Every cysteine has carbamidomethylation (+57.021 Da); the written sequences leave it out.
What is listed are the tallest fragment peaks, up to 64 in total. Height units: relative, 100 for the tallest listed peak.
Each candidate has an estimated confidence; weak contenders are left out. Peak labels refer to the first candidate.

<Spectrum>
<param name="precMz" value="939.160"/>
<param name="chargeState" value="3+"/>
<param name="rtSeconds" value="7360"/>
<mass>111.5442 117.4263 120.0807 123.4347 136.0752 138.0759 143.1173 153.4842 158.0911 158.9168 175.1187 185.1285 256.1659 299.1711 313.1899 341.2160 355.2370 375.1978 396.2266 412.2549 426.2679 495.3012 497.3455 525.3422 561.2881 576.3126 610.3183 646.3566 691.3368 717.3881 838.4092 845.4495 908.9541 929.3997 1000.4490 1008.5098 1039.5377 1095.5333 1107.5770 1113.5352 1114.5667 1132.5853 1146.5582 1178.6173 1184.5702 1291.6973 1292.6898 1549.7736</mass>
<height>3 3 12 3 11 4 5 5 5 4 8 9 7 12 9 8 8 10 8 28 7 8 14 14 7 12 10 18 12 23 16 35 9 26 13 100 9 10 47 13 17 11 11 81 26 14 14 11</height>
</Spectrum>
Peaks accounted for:
136.0752 imm(Y)
143.1173 imm(K(ac))
158.0911 y1-NH3+
175.1187 y1+
185.1285 b2+
256.1659 b3+
299.1711 internal GIQ
341.2160 internal IQV
355.2370 b4+
375.1978 y3+
396.2266 internal PGIQ
412.2549 b5+
497.3455 a6+
525.3422 b6+
610.3183 internal PGIQVD
646.3566 y5+
717.3881 y6+
845.4495 y7+
1008.5098 y8+
1107.5770 y9+
1178.6173 y10+
1291.6973 y11+
1292.6898 y11+ iso1
Match: AIAVGIPGIQVDGM[Oxidation]DALAVYQATK[Acetyl]EAR - 80% / AIAVGIP[Oxidation]GIQVDGMDALAVYQATK[Acetyl]EAR - 10%
Taxon: Staphylococcus aureus

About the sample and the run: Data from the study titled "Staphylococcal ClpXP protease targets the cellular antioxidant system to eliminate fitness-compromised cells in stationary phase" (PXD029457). Source organism: Staphylococcus aureus. The protein sample was treated with trypsin for digestion. The instrument used was Orbitrap Fusion Lumos.